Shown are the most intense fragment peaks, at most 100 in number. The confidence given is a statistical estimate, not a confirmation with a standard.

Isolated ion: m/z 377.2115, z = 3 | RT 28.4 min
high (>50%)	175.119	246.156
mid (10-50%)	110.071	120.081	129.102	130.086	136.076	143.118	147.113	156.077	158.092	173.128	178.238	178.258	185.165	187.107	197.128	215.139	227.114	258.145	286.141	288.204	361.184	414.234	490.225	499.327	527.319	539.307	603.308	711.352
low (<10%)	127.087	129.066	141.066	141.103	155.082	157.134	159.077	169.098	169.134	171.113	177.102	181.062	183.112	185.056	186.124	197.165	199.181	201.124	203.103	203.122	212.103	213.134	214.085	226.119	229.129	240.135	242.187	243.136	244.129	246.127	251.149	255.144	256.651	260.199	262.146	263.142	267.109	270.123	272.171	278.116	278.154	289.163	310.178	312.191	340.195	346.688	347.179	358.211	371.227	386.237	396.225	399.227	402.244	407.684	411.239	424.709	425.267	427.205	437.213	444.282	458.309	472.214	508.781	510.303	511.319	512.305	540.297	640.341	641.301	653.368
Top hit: KN[+0.9840]GIIIEDAR
Est. probability: 98%
Chemical formula: C48H84N14O17
Calculated monoisotopic mass: 1128.6139 Da
Error: -1.1 ppm
Explained intensity: 38%
Order not shown by the fragments: K1-N2, G3-I4
Fragment ions:
158.092: y1-NH3
175.119: y1
226.119: b2-H2O
229.129: y2-NH3
244.129: b2
246.156: y2
286.141: internal N[+0.9840]GI
312.191: b6-NH3 2+
361.184: y3
386.237: a4
396.225: b4-H2O
399.227: internal N[+0.9840]GII
414.234: b4
472.214: y4-H2O
490.225: y4
499.327: a5
527.319: b5
603.308: y5

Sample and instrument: This sample is of Moorella thermoacetica ATCC 39073 origin. The sample: strain: ATCC 39073. Proteolysis: trypsin. Spectra were recorded on Orbitrap Fusion Lumos using HCD fragmentation.